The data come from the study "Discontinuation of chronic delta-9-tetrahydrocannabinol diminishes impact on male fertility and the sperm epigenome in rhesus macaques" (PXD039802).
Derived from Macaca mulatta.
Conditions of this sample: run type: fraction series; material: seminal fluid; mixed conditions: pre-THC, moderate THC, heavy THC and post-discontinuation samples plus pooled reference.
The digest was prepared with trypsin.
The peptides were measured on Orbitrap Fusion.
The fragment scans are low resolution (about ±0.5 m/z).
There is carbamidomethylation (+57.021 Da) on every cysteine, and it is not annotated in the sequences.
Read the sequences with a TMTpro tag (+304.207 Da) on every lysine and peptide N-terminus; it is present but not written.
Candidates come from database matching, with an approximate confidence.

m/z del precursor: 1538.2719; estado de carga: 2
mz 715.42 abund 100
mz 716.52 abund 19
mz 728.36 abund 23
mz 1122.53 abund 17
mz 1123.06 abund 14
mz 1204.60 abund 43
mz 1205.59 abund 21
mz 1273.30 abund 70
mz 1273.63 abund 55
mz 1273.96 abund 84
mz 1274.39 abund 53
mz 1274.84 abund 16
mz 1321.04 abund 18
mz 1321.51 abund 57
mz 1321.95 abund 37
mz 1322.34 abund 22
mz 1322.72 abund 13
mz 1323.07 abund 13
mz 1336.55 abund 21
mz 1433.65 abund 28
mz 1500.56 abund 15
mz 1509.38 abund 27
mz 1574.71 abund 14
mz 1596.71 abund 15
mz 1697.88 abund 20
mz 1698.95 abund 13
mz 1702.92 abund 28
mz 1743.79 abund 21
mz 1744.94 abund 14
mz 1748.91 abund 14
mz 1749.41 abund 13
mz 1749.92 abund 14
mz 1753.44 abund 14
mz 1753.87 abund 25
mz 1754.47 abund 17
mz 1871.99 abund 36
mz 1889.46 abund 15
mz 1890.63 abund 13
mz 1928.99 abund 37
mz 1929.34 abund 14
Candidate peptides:
* VPVDPATYGQFYGGDSYIILYNYR 90%
Modifications: only the fixed ones
Molecular formula: C139[13C]7H208N30[15N]2O41
Precursor error: -1.9 ppm
Share of listed intensity explained: 32%
Backbone bonds with an ion: 8 of 23
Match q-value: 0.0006
Stretches of unproven order: P2-D4, P5-Y8, G13-I19, L20-R24
Assignments: 715.42 -> b4; 716.52 -> b4+i; 728.36 -> y5; 1204.60 -> y9 or b9; 1336.55 -> y23^2; 1433.65 -> y12; 1596.71 -> y13; 1743.79 -> y14; 1744.94 -> y14+i; 1871.99 -> y15; 1928.99 -> y16